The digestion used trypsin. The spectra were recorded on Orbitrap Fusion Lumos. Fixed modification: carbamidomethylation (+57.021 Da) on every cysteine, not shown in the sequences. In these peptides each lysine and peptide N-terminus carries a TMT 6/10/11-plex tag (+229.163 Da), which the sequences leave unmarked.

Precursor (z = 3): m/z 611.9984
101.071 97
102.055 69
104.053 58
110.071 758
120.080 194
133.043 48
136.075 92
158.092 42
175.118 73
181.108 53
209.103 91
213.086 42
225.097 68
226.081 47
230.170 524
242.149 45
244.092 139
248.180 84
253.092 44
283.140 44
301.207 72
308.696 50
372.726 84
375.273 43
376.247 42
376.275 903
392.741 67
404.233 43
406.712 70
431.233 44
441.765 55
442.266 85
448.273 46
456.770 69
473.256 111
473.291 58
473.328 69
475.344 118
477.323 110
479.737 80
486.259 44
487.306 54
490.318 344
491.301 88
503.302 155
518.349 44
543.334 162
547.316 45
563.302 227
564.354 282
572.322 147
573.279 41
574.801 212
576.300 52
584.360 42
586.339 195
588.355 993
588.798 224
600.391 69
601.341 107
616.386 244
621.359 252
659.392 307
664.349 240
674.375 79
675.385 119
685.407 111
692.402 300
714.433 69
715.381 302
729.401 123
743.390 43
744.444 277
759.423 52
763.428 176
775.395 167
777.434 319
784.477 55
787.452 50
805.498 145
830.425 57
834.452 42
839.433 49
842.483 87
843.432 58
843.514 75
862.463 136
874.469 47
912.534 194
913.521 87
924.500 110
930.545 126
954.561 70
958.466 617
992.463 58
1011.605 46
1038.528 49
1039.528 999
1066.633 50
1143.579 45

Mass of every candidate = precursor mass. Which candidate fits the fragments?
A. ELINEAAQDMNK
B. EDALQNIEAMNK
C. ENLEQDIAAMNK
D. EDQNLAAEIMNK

The answer is C.

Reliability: 99%
Identified fragments: 376.275 = y1+ | 958.466 = b6+ | 230.170 = cleaved tag | 490.318 = y2+ | 715.381 = b4+ | 692.402 = y4+ | 621.359 = y3+ | 586.339 = b3+ | 763.428 = y5+ | 473.256 = b2+ | 101.071 = imm(Q) | 102.055 = imm(E) | 104.053 = imm(M) | 843.432 = b5+ | 473.291 = y2-NH3+